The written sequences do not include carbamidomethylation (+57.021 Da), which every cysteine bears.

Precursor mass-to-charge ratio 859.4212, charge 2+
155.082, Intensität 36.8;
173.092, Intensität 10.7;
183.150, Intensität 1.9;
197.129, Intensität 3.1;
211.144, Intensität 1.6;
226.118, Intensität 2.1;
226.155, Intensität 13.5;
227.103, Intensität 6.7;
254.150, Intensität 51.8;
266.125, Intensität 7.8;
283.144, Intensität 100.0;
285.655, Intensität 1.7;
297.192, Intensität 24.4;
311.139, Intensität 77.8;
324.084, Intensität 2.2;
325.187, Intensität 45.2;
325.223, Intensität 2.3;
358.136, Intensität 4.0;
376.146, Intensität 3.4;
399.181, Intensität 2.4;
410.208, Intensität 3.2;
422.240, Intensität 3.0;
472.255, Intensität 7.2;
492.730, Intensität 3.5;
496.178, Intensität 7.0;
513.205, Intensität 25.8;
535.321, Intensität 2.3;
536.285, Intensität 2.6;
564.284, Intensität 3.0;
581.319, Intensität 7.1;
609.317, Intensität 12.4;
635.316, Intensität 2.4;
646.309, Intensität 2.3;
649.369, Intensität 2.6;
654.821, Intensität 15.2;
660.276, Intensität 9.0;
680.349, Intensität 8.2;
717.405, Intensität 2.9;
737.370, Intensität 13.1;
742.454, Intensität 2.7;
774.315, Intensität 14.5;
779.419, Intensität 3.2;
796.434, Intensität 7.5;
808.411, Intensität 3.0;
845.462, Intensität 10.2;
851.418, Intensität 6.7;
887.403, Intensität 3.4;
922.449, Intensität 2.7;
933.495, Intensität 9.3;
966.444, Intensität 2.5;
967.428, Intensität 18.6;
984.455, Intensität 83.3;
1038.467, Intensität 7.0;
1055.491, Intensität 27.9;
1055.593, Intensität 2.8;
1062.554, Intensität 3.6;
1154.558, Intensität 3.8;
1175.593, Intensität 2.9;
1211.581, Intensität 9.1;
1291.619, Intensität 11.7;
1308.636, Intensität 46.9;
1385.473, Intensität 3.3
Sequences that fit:
1. FYVPGVAPINFHQND (prob. 99%)
PTMs: none | Chemical formula: C81H112N20O22 | Mass error: +1.1 ppm | Intensity explained: 82% | Taxon: Mus musculus | Neutral mass: 1716.828 Da
Peak identities:
155.082: internal PG
183.150: internal PI-CO
197.129: internal VP
211.144: internal PI
254.150: internal VPG
266.125: internal HQ
283.144: a2+
311.139: b2+
325.187: internal PIN
358.136: y3-H2O+
376.146: y3+
399.181: internal NFH
410.208: b3+
422.240: internal PGVAP
472.255: internal PINF
492.730: y8++
496.178: y4-NH3+
513.205: y4+
535.321: internal PGVAPI
536.285: a5+
564.284: b5+
609.317: internal PINFH
646.309: y12-NH3++
654.821: y12++
660.276: y5+
737.370: internal PINFHQ
774.315: y6+
887.403: y7+
966.444: y8-H2O+
967.428: y8-NH3+
984.455: y8+
1038.467: y9-NH3+
1055.491: y9+
1154.558: y10+
1211.581: y11+
1291.619: y12-NH3+
1308.636: y12+

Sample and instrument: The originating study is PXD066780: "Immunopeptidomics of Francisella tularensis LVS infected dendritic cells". Take into account that no protease digestion was applied to these peptides. MS instrument: Q Exactive.